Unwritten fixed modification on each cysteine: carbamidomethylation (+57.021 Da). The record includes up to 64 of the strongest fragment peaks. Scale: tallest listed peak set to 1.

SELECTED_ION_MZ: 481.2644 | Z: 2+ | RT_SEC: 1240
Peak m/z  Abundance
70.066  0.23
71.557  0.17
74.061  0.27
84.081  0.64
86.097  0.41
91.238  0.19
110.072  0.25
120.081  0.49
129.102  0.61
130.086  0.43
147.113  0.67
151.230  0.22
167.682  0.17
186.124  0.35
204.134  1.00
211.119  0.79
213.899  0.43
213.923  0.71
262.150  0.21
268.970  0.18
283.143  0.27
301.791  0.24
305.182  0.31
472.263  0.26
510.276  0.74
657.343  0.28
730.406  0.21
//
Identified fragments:
y1	147.113
y2	204.134
y3	305.182
b5	510.276
b6	657.343
y1-H2O	129.102
y1-NH3	130.086
y2-H2O	186.124
b2-NH3	211.119
precursor-H2O++	472.263
imm P	70.066
imm T	74.061
imm K-NH3	84.081
imm F	120.081
Top hit: ARPGQFTGK (98%)
Elemental formula: C42H68N14O12; Theoretical neutral mass: 960.5141 Da; Matched intensity: 66%; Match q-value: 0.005; From protein: Retinal guanylyl cyclase 1 (Gucy2e, P52785); Location: 1100-1108; Species: Mus musculus

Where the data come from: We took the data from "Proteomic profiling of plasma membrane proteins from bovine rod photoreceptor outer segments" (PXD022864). The study covers Bos taurus and Mus musculus. Sample conditions: material: retina serial section; section number: 2. Digestion was done with trypsin. Instrument used: Q Exactive HF. Fragmentation used: HCD.